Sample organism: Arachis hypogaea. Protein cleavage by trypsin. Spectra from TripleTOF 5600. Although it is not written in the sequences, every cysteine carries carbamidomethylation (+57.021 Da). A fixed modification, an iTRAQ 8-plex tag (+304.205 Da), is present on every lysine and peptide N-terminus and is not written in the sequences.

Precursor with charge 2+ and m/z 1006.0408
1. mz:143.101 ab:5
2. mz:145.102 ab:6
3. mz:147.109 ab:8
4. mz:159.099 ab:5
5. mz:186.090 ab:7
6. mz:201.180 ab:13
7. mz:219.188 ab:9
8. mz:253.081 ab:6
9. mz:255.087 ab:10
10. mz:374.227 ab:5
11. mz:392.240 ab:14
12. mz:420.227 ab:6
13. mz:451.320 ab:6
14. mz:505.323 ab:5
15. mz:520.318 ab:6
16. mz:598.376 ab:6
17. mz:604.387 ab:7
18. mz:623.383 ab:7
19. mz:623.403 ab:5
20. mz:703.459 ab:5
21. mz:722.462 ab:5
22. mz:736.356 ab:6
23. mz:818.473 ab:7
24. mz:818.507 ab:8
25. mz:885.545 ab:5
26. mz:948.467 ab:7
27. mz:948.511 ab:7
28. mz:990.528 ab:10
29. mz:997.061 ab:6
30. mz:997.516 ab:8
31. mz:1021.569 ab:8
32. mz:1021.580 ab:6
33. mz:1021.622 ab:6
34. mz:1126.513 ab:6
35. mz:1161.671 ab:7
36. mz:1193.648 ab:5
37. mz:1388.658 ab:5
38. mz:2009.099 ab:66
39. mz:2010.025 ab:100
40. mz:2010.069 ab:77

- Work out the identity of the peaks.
  392.24 is b(1), 451.32 is y(1), 505.32 is b(2), 598.38 is y(2), 604.39 is b(3), 703.46 is b(4), 818.51 is b(5), 990.53 is b(7), 997.06 is parent-H2O(2+), 997.52 is parent-NH3(2+), 1021.57 is y(5)

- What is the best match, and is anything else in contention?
  - SIVVN(+0.98)GDPYYFK [90%]